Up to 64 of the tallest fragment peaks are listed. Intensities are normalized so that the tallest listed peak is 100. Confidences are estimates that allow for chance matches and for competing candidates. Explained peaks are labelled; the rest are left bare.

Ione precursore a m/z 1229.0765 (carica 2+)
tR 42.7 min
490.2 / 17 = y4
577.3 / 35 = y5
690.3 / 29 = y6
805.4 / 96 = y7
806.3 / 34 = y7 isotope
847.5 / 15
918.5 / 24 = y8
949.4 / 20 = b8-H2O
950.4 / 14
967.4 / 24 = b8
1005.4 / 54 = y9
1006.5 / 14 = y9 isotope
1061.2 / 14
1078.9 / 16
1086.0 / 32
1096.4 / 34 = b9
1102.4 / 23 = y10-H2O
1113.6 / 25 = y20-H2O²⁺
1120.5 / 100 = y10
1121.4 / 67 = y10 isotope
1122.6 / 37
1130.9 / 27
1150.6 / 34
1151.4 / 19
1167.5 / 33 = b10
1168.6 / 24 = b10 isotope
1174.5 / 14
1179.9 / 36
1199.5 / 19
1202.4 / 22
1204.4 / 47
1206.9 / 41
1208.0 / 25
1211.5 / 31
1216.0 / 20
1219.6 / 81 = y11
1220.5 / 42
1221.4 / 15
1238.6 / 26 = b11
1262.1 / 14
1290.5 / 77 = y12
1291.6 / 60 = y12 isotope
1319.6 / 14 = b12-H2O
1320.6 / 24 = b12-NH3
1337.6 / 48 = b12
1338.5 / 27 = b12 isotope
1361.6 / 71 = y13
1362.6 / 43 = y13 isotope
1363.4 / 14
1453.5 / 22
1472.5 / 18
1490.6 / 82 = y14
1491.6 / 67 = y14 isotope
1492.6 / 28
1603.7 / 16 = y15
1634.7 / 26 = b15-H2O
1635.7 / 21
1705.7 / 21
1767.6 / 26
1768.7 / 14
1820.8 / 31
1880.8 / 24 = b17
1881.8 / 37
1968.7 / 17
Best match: NVNFYDTIEAAVDSIDLSAEDR
Assignment confidence: 99%
Mods: none
Calculated monoisotopic mass: 2456.1343 Da
Precursor error: +1.7 ppm
Share of listed intensity explained: 63%
Cleavages seen: 12 of 21
Precursor neutral mass: 2456.138 Da

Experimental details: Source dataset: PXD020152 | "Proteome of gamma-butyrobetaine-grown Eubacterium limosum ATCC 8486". The sample is from Eubacterium limosum. Sample details: strain: ATCC 8486; genome: CP019962.1; material: cells; treatment: gamma-butyrobetaine as growth substrate; dose: 50 mM; medium: defined anaerobic low salt medium. Enzyme used for proteolysis: trypsin. Mass spectrometer used: Orbitrap Fusion. Fragments were measured at unit resolution, so match them within 0.5 m/z.